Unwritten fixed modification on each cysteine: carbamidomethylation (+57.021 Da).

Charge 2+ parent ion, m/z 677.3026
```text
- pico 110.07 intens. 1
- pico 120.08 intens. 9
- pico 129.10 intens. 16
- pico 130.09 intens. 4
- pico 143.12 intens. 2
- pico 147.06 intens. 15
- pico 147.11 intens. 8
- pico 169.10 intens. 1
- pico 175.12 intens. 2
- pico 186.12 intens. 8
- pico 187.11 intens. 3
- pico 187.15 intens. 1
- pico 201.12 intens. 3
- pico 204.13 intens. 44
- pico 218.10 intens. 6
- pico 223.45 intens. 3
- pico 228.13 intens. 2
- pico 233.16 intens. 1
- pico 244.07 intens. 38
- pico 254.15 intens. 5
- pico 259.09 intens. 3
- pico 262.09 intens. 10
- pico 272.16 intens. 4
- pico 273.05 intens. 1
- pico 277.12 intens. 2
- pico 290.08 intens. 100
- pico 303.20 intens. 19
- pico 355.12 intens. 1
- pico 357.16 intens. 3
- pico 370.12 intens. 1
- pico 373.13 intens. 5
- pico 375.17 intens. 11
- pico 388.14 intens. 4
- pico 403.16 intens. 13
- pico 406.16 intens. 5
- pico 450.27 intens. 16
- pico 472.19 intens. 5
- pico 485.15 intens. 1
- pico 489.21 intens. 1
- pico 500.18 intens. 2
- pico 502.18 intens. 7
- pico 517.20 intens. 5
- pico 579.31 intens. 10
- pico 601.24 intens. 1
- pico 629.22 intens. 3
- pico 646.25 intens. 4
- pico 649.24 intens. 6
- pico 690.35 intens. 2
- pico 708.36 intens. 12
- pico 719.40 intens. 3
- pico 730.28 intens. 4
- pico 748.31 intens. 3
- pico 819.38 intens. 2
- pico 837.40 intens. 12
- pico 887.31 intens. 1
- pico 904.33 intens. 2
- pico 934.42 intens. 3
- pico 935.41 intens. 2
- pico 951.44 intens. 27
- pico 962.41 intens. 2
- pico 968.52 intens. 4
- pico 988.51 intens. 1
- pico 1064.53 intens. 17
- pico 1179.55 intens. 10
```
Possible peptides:
#1 [+43.0058]-MDINEEEFVGK | 0.80
Neutral mass: 1352.591 Da
Assignments: 120.08 [immonium F]; 129.10 [y1-H2O+]; 130.09 [y1-NH3+]; 147.06 [a1+]; 147.11 [y1+]; 186.12 [y2-H2O+]; 187.11 [y2-NH3+]; 204.13 [y2+]; 228.13 [int. IN]; 259.09 [int. EE]; 262.09 [a2+]; 277.12 [int. EF]; 290.08 [b2+]; 303.20 [y3+]; 373.13 [int. NEE]; 375.17 [a3+]; 403.16 [b3+]; 406.16 [int. EEF]; 450.27 [y4+]; 500.18 [b4-NH3+]; 502.18 [int. NEEE]; 579.31 [y5+]; 629.22 [b5-NH3+]; 646.25 [b5+]; 690.35 [y6-H2O+]; 708.36 [y6+]; 819.38 [y7-H2O+]; 837.40 [y7+]; 887.31 [b7-NH3+]; 904.33 [b7+]; 934.42 [y8-NH3+]; 951.44 [y8+]; 1064.53 [y9+]; 1179.55 [y10+]

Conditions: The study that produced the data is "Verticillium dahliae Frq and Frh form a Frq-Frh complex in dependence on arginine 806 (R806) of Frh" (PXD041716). The biological source of the sample is Verticillium dahliae JR2. Sample conditions: strain: JR2; material: mycelium; medium: simulated xylem medium; time: 2 days; extract: GFP pull-down eluate. The enzyme used for digestion was trypsin. Instrument of acquisition: Q Exactive HF. Fragment peaks have been charge-reduced to 1+ wherever their charge could be determined.